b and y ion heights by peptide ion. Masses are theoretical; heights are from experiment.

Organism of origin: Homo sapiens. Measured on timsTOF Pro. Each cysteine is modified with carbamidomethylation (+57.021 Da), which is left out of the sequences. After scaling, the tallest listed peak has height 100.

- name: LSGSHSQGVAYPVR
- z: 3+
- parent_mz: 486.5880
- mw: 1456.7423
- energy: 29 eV
(274.187) 18 y2
(371.240) 63 y3
(482.236) 14 b5
(534.303) 39 y4
(557.294) 30 y10++
(569.268) 19 b6
(600.810) 23 y11++
(605.341) 100 y5
(629.320) 31 y12++
(672.836) 88 y13++
(697.326) 15 b7
(704.409) 18 y6
(754.348) 34 b8
(761.430) 36 y7
(853.416) 13 b9
(889.489) 24 y8
(924.453) 18 b10
(976.521) 56 y9
(1113.580) 14 y10

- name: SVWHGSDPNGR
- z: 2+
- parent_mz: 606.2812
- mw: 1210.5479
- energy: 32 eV
(443.236) 22 y4
(510.246) 23 b4
(558.263) 38 y5
(645.295) 32 y6
(702.317) 100 y7
(769.326) 36 b7
(839.375) 56 y8
(1025.455) 43 y9

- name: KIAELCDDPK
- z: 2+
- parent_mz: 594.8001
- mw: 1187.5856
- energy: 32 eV
(244.166) 56 y2
(313.223) 58 b3
(359.193) 32 y3
(442.266) 17 b4
(555.350) 17 b5
(634.250) 38 y5
(715.381) 30 b6
(747.334) 29 y6
(830.408) 29 b7
(876.377) 68 y7
(945.435) 65 b8
(947.414) 100 y8
(1060.498) 42 y9

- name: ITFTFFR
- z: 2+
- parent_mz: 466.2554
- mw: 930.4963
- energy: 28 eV
(322.187) 54 y2
(469.256) 54 y3
(570.303) 100 y4
(717.372) 67 y5
(818.420) 81 y6

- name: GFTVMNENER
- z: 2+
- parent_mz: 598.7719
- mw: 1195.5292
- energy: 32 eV
(306.145) 39 b3
(418.204) 33 y3
(536.254) 30 b5
(547.247) 44 y4
(661.290) 100 y5
(792.331) 60 y6
(891.399) 25 y7
(992.447) 47 y8

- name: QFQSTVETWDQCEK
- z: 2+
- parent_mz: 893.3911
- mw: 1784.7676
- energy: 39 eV
(276.134) 61 b2
(404.193) 100 b3
(436.186) 57 y3
(679.272) 45 y5
(691.341) 44 b6
(865.351) 35 y6
(921.431) 32 b8
(966.399) 46 y7
(1095.441) 58 y8
(1194.510) 42 y9
(1295.557) 24 y10

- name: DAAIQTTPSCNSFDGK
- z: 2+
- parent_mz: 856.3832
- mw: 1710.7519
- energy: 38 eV
(258.108) 71 b3
(319.161) 100 y3
(371.193) 69 b4
(600.299) 67 b6
(667.305) 66 y6
(1011.420) 63 y9
(1112.468) 60 y10
(1213.515) 69 y11
(1341.574) 56 y12

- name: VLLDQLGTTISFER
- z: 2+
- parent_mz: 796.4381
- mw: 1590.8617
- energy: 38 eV
(213.160) 22 b2
(326.244) 41 b3
(441.271) 14 b4
(451.230) 13 y3
(538.262) 29 y4
(569.329) 23 b5
(651.346) 9 y5
(682.413) 32 b6
(739.435) 19 b7
(752.394) 19 y6
(840.483) 5 b8
(853.441) 38 y7
(910.463) 100 y8
(941.530) 9 b9
(1023.547) 11 y9
(1054.614) 10 b10
(1151.605) 6 y10
(1266.632) 30 y11
(1379.717) 22 y12

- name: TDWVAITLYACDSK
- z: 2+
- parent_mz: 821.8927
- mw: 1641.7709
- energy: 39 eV
(403.161) 65 b3
(502.230) 66 b4
(573.267) 54 b5
(580.240) 100 y5
(686.351) 30 b6
(743.303) 29 y6
(856.387) 49 y7
(957.435) 35 y8
(1070.519) 50 y9
(1141.556) 62 y10

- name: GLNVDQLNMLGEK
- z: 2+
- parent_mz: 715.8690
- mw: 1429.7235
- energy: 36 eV
(276.155) 15 y2
(285.156) 72 b3
(333.177) 42 y3
(384.224) 28 b4
(446.261) 64 y4
(499.251) 43 b5
(577.301) 43 y5
(627.310) 23 b6
(691.344) 80 y6
(740.394) 45 b7
(804.428) 83 y7
(932.487) 91 y8
(985.477) 31 b9
(1047.514) 100 y9
(1146.582) 42 y10
(1260.625) 10 y11

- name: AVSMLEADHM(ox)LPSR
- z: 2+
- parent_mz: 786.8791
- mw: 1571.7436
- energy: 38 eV
(359.204) 41 y3
(472.288) 30 y4
(631.312) 63 b6
(756.382) 27 y6
(871.409) 60 y7
(942.446) 100 y8
(954.435) 7 b9
(1071.489) 51 y9
(1101.470) 40 b10
(1184.573) 50 y10
(1214.554) 59 b11

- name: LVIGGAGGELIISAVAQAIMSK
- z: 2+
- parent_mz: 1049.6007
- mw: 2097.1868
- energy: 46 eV
(326.244) 100 b3
(365.185) 59 y3
(440.287) 55 b5
(478.269) 50 y4
(511.324) 41 b6
(568.345) 30 b7
(677.365) 57 y6
(748.402) 51 y7
(754.409) 58 b9
(847.471) 31 y8
(867.493) 58 b10
(918.508) 76 y9
(980.578) 80 b11
(1005.540) 46 y10
(1093.662) 36 b12
(1118.624) 92 y11
(1344.792) 41 y13

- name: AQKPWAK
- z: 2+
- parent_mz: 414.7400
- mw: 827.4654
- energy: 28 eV
(404.229) 66 y3
(501.282) 90 y4
(611.330) 29 b5
(629.377) 100 y5
(682.367) 31 b6
(757.436) 45 y6

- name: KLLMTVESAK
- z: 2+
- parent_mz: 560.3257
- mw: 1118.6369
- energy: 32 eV
(242.186) 64 b2
(305.182) 100 y3
(533.293) 51 y5
(587.359) 21 b5
(634.341) 42 y6
(765.381) 44 y7
(815.470) 42 b7
(878.465) 56 y8
(991.549) 37 y9